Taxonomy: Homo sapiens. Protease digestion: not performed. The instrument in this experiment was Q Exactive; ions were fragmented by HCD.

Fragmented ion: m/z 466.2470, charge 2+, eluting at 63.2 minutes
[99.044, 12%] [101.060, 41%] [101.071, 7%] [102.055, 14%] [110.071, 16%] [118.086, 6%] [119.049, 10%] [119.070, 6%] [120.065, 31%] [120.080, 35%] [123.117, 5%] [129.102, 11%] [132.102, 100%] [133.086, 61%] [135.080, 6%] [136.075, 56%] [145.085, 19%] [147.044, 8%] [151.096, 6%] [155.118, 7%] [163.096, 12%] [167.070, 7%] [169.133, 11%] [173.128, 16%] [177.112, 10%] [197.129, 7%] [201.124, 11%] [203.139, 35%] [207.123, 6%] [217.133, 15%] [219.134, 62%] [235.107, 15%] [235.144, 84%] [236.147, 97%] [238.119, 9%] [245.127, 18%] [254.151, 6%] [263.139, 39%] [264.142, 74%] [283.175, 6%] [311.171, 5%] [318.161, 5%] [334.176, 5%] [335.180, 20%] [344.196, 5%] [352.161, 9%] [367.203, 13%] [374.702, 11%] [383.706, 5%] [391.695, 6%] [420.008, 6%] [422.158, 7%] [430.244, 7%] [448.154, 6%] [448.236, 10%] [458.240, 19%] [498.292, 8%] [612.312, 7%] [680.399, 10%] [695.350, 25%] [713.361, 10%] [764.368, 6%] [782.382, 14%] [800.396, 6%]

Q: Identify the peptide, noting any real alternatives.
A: FPVGGPGTSL, probability 0.99

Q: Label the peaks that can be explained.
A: F immonium at 120.080; y1 at 132.102; y2-H2O at 201.124; a2 at 217.133; y2 at 219.134; b2 at 245.127; int PVG at 254.151; int PVGG at 311.171; b3 at 344.196; a5 at 430.244; b5 at 458.240; b7 at 612.312; b8-H2O at 695.350; b8 at 713.361; b9-H2O at 782.382; b9 at 800.396

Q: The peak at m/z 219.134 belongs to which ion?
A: Peak m/z 219.134 -> y2: the last 2 residues (SL), charge 1+.

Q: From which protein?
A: Cysteine--tRNA ligase, cytoplasmic (CARS1, P49589), residues 569 to 578.

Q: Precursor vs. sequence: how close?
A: Using the theoretical m/z of 466.2478, one obtains an error of -1.8 ppm.